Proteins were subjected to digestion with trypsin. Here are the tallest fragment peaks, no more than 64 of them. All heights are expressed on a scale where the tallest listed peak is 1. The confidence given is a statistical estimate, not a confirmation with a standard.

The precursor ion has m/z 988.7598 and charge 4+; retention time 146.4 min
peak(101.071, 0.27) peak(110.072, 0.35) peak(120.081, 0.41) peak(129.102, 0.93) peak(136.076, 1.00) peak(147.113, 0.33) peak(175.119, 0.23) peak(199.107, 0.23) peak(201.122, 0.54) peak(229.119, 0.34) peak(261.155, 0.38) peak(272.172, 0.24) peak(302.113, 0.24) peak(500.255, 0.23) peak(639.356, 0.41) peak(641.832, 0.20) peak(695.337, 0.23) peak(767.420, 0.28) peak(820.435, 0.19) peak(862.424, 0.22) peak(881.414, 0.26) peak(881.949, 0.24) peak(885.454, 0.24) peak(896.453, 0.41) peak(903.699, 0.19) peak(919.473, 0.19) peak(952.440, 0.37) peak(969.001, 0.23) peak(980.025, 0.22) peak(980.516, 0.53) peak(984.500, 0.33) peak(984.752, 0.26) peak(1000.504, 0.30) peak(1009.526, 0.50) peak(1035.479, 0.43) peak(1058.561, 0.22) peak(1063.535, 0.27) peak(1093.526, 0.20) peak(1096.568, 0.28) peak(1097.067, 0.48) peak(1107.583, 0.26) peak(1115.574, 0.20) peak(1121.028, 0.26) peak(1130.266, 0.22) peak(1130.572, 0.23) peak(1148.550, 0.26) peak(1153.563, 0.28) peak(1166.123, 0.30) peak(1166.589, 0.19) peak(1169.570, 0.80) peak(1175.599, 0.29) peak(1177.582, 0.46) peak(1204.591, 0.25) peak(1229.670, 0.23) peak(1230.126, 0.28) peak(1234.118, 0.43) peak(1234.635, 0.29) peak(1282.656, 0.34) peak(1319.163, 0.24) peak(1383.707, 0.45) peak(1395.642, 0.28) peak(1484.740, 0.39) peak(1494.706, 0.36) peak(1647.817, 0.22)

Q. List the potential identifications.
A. DLLSHEDAATLNDVKTLVQQLYTTLC[Carbamidomethyl]IEQHQLNK
Est. probability: 99%
Not ruled out: none in contention

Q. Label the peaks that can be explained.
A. 101.071 = Q immonium, 110.072 = H immonium, 129.102 = y1-H2O, 136.076 = Y immonium, 147.113 = y1, 201.122 = a2, 229.119 = b2, 261.155 = y2, 639.356 = y5, 641.832 = y10 2+, 695.337 = b6, 767.420 = y6, 862.424 = b16 2+, 881.414 = b8, 896.453 = y7, 952.440 = b9, 984.500 = parent-NH3 4+, 984.752 = parent-NH3 4+ 13C, 1000.504 = y16-NH3 2+, 1009.526 = y8, 1035.479 = b10-H2O, 1058.561 = y17 2+, 1096.568 = b20 2+, 1097.067 = b20 2+ 13C, 1148.550 = b11-H2O, 1169.570 = y9, 1229.670 = y20 2+, 1234.635 = b22 2+, 1282.656 = y10, 1383.707 = y11, 1395.642 = b13, 1484.740 = y12, 1494.706 = b14, 1647.817 = y13

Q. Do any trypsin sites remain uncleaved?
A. The chain stayed uncut after K15, which makes 1.